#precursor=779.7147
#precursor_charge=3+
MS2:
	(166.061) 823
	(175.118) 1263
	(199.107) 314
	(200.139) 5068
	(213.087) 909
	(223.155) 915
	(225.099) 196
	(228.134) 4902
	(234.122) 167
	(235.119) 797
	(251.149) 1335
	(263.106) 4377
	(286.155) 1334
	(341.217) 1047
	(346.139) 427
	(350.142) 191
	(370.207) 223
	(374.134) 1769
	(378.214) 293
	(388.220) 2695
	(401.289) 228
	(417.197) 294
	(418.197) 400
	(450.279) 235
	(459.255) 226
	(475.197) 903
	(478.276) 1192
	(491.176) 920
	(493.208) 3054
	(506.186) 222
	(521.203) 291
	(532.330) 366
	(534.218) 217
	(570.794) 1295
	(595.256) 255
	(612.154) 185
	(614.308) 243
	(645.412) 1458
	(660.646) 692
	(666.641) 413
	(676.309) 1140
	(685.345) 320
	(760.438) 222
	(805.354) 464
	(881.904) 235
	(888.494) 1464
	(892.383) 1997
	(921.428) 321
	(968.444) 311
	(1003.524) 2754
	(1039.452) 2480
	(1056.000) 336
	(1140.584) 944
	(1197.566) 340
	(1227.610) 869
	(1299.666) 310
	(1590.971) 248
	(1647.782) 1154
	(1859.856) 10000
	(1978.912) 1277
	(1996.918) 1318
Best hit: (cam)-AVIHPDYDAASHDQDIMLLR
P(correct): 0.75
Lower-ranked matches: none found
Neutral mass: 2336.122 Da
Peak identities:
mz,ion
175.118,y(1)
200.139,a(2)
213.087,internal-PD
223.155,internal-IH-CO
225.099,internal-SH
228.134,b(2)
235.119,internal-HP
251.149,internal-IH
341.217,b(3)
401.289,y(3)
450.279,a(4)
478.276,b(4)
491.176,internal-PDYD
532.330,y(4)
570.794,y(9)++
614.308,y(10)++
645.412,y(5)
685.345,y(12)++
760.438,y(6)
881.904,y(15)++
888.494,y(7)
921.428,y(16)-H2O++
968.444,b(8)
1003.524,y(8)
1140.584,y(9)
1197.566,b(11)
1227.610,y(10)
1647.782,y(14)
1859.856,y(16)
1978.912,y(17)-H2O
1996.918,y(17)

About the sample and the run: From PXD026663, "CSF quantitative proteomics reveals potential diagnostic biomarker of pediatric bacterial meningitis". This one is from Homo sapiens. Recorded for this sample: material: cerebrospinal fluid. Peptides were generated by digestion with trypsin. Instrument used: Q Exactive. The software merged each recognised isotope cluster into one peak at charge 1.